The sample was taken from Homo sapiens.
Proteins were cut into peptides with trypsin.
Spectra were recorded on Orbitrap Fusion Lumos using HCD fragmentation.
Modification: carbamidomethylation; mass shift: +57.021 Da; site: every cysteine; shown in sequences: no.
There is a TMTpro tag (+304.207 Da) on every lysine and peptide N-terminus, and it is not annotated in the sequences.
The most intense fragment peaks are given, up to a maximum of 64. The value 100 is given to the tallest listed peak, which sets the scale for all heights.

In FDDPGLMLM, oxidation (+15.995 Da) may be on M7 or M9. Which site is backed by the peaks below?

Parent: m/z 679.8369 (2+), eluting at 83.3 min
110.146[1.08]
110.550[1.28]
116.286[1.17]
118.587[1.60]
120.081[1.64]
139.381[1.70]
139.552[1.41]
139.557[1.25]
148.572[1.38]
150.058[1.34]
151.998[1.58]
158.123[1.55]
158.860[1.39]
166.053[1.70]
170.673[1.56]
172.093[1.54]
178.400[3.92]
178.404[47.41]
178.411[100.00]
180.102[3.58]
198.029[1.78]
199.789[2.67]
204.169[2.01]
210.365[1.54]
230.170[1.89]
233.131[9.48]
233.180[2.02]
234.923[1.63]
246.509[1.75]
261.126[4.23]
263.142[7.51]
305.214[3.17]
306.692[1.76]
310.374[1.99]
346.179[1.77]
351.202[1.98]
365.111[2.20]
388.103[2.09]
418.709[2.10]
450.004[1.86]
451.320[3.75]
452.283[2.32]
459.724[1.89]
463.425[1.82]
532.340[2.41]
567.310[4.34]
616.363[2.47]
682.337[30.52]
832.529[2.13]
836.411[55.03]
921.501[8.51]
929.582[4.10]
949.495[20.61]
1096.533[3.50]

ion(s): y1 at 150.058, y2 at 263.142 and b7 at 1096.533 | fits: M7 | does not fit: M9. It is on M7, making the peptide FDDPGLM[Oxidation]LM.

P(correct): 99%
Annotated peaks: 150.058 (y1 +M) | 263.142 (y2 +L) | 452.283 (b1 +F) | 567.310 (b2 +D) | 682.337 (b3 +D) | 836.411 (b5 +PG) | 949.495 (b6 +L) | 1096.533 (b7 +M[Oxidation]) | 346.179 (y3-CH4SO) | 921.501 (a6) | 120.081 (imm. F) | 305.214 (cleaved tag)